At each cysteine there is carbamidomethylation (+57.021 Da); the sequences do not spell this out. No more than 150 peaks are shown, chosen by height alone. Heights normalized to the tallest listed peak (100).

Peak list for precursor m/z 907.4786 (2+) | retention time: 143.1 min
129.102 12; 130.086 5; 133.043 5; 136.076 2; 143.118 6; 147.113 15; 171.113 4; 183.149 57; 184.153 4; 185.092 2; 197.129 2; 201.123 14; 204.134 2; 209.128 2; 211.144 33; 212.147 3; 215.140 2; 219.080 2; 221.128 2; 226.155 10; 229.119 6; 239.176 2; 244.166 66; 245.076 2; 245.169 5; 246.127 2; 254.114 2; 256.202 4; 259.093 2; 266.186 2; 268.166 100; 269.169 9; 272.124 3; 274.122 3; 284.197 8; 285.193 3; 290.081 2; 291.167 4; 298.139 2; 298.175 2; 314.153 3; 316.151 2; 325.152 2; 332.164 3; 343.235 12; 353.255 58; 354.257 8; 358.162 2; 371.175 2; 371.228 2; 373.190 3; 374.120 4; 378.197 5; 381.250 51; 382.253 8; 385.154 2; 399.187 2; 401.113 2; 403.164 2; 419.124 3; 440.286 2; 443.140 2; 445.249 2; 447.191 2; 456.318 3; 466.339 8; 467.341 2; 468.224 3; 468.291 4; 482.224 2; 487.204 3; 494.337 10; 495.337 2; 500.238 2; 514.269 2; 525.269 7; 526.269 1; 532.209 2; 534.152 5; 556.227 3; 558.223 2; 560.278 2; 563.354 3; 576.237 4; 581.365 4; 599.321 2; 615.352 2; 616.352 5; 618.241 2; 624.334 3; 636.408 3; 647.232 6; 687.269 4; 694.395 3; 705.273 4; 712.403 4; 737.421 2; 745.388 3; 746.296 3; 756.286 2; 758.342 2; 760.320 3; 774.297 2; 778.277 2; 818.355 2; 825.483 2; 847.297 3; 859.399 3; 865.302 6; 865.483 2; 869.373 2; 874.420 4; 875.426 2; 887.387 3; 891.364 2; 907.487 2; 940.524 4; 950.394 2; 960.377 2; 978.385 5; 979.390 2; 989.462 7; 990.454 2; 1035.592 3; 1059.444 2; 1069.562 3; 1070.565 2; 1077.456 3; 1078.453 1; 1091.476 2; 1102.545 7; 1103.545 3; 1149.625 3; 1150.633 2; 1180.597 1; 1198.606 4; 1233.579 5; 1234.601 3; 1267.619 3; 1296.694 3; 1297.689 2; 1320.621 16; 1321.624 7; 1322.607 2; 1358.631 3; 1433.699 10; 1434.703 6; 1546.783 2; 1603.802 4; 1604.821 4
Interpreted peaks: y1 (147.113); y2 (204.134); y3 (291.167); y4 (378.197); y5 (525.269); y6 (624.334); y7 (737.421); y8 (865.483); y10 (1035.592); y11 (1149.625); y12 (1296.694); b2 (229.119); b3 (316.151); y1-H2O (129.102); y1-NH3 (130.086); b3-H2O (298.139); b4-H2O (399.187); b5-H2O (500.238); a2 (201.123); y5 M+1 (526.269); y11 M+1 (1150.633); y12 M+1 (1297.689)
Candidates, best first: {"DISTTFNGLQLVFSSGK": "90%"}
Modified residues: none
Formula: C81H128N20O27
Calculated monoisotopic mass: 1812.9258 Da
Intensity explained: 11%
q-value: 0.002
Source protein: Domain of unknown function WSN domain-containing protein (CELE_M70.3, Q965J8)
Protein positions: 761-777
Observed mass: 1812.943 Da
Probably mixed in: PLGIISMLDEECIVPK, 2+, precursor 907.48. Ions: b2 (211.144); y2 (244.166); b3 (268.166); y3 (343.235); b4 (381.250); y4 (456.318); b5 (494.337); b6 (581.365); y5 (616.352); b7 (712.403); y6 (745.388); b9 (940.524); y8 (989.462); b10 (1069.562); y9 (1102.545); b11 (1198.606); y10 (1233.579); y11 (1320.621); b12 (1358.631); y12 (1433.699); y13 (1546.783); y14 (1603.802)

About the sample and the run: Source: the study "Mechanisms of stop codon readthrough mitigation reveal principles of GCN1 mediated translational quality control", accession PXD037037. Species listed for the study: Caenorhabditis elegans and Homo sapiens. Cleaved with trypsin. Precursors were fragmented using HCD; instrument: Q Exactive HF.